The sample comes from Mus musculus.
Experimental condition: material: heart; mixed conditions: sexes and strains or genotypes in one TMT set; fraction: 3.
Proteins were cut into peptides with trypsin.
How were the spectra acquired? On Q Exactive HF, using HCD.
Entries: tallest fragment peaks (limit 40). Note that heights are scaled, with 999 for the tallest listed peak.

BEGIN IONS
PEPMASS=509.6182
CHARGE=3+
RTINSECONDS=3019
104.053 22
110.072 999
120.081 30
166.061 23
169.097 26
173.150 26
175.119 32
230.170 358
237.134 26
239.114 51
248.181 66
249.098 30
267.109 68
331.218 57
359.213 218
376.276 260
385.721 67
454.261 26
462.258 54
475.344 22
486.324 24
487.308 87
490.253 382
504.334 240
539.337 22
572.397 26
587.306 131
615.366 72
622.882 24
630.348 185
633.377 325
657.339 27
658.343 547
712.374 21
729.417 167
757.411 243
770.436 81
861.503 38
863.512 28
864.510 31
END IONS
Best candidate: [+229.1629]-EMPAVHEQK[+229.1629]
Match confidence: high
Alternatives: nothing close
Mods: a TMT 6/10/11-plex tag on the N-terminus and a TMT 6/10/11-plex tag on K9
Molecular formula: C61[13C]8H113N15[15N]2O19S
Calculated mass: 1525.8328 Da
Explained intensity: 91%
Cleavages seen: 8 of 8
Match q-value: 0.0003
From protein: Triadin (Trdn, E9Q9K5)
Organism: Mus musculus
Order not fixed by the main ion series: none
Interpreted peaks:
110.072 → imm. H
658.343 → b(4)
490.253 → b(2)
230.170 → intact tag
633.377 → y(3)
376.276 → y(1)
757.411 → b(5)
504.334 → y(2)
359.213 → b(1)
630.348 → a(4)
729.417 → a(5)
587.306 → b(3)
487.308 → y(2)-NH3
770.436 → y(4)
615.366 → y(3)-H2O
267.109 → HE internal
385.721 → y(4)^2+
331.218 → a(1)
462.258 → a(2)
239.114 → HE-CO internal
249.098 → HE-H2O internal
237.134 → VH internal
169.097 → PA internal
486.324 → y(2)-H2O
104.053 → imm. M